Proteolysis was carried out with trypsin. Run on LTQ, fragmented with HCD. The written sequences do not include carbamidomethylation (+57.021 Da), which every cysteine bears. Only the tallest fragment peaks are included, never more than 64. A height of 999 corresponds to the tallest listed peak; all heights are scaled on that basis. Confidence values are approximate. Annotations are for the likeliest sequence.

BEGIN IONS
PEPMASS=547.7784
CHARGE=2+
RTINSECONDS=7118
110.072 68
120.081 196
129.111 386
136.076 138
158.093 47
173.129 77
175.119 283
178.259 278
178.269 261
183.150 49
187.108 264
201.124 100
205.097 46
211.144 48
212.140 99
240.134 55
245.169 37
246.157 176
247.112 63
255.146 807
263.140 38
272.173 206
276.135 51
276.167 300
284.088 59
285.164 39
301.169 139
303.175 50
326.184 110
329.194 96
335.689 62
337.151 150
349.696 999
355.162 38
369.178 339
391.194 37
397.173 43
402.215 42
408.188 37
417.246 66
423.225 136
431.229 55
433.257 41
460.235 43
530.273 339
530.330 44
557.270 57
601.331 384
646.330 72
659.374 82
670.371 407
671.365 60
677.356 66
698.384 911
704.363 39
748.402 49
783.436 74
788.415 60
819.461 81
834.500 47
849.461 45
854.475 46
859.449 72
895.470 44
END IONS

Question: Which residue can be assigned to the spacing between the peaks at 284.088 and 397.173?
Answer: Observed difference: 113.085. Matching residue: leucine or isoleucine (L/I). Residue mass: 113.084.

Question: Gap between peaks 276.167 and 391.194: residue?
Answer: The separation is 115.027, consistent with aspartate (D) at residue mass 115.027.

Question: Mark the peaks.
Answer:
y1 +R	175.119
y2 +T	276.167
y3 +D	391.194
y5 +PL	601.331
y5(2+)	301.169
y6 +P	698.384
y6(2+)	349.696
b3 +[-17.0265]-QGD	284.088
b4 +I	397.173
b7 +PPL	704.363
y1-NH3	158.093
a4	369.178
DIPP internal	423.225

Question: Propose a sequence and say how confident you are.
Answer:
1. [-17.0265]-QGDIPPLDTR (confidence 99%)
Further peaks fit a co-eluting peptide: SSRPEILAEEIIER (3+), giving y3 417.246, y4 530.330, b5 557.270, y5 659.374, b7 783.436, y6 788.415, b8 854.475, y7 859.449